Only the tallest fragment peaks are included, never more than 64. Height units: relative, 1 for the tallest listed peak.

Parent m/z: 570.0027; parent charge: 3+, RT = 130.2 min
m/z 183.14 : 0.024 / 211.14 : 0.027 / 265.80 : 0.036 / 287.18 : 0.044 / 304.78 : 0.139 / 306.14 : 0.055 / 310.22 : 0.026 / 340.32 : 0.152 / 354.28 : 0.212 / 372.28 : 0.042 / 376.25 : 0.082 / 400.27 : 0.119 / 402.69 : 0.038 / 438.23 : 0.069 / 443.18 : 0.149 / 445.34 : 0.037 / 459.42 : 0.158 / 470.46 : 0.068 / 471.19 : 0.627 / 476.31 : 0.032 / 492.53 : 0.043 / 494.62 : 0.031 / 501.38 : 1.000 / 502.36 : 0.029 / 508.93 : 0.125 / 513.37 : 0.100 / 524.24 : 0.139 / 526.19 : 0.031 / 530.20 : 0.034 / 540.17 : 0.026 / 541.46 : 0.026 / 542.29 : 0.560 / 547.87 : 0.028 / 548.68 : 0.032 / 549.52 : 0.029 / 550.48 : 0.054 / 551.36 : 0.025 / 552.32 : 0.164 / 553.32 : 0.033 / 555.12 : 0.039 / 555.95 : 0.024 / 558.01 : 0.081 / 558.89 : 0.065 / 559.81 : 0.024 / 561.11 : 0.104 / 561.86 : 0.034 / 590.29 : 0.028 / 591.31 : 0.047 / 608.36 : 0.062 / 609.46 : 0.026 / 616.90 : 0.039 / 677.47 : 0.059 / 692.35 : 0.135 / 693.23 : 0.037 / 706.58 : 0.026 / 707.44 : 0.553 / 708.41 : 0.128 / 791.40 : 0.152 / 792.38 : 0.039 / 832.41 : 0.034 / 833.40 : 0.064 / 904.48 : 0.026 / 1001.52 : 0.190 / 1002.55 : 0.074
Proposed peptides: {"[TMT6plex]-AHLGVPIVTDSTLR": "very strong"}
Modified residues: a TMT 6/10/11-plex tag on the N-terminus; Chemical formula: C73[13C]4H131N20[15N]O22; Precursor mass error: -1.1 ppm; Intensity explained: 57%; Backbone bonds with an ion: 8 of 13; Taxon: Mus musculus; Order taken from the database: A1-H2, L3-G4, S11-R14
What each peak is: 304.78: b4 2+, 354.28: b5 2+, 402.69: b6 2+, 438.23: b2, 459.42: b7 2+, 476.31: y4, 501.38: y9 2+, 508.93: b8 2+, 542.29: y10-H2O 2+ or y10-NH3 2+, 590.29: b4-H2O, 591.31: y5, 608.36: b4, 609.46: b4 13C, 616.90: b10 2+, 692.35: y6, 693.23: y6 13C, 707.44: b5, 708.41: b5 13C, 791.40: y7, 792.38: y7 13C, 904.48: y8, 1001.52: y9, 1002.55: y9 13C

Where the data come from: organism=Mus musculus. For digestion, trypsin was used. For these measurements the instrument was Orbitrap Fusion Lumos and fragmentation was done by CID. The fragment scans are low resolution (about ±0.5 m/z).